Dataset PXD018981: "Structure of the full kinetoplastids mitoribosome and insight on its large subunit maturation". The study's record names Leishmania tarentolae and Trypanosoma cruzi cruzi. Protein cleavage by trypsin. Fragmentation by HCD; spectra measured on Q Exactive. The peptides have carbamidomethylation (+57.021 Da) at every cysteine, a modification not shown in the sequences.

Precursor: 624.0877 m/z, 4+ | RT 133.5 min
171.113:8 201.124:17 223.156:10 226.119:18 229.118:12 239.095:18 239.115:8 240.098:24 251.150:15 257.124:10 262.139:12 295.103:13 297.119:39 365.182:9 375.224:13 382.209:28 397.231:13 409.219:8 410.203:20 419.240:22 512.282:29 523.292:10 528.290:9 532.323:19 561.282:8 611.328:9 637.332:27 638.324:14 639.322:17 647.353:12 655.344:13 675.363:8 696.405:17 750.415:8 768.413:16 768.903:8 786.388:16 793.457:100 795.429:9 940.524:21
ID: QQGLLDLFERQPQFPAIHIDK
Confidence in the match: 0.99
Modifications: none
Theoretical neutral mass: 2492.3176 Da
Share of listed intensity explained: 75%
Backbone bonds with an ion: 9 of 20
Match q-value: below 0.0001
Protein match: Mitochondrial RNA binding complex 1 subunit (LtaPh_3327400, A0A640KWS6)
Precursor neutral mass: 2492.322 Da
Peak identities: 171.113 int GL, 201.124 int LD-CO, 223.156 int IH-CO, 226.119 int QP, 229.118 int LD, 239.115 b(2)-H2O, 240.098 b(2)-NH3, 251.150 int IH, 257.124 b(2), 262.139 y(2), 297.119 b(3)-NH3, 375.224 y(3), 397.231 y(7)²⁺, 409.219 b(4)-H2O, 410.203 b(4)-NH3, 419.240 int PAIH, 512.282 y(4), 523.292 b(5)-NH3, 532.323 int PAIHI, 561.282 int FERQ, 637.332 b(6)-H2O, 647.353 y(11)²⁺, 655.344 b(6), 696.405 y(6), 750.415 b(7)-H2O, 793.457 y(7), 940.524 y(8)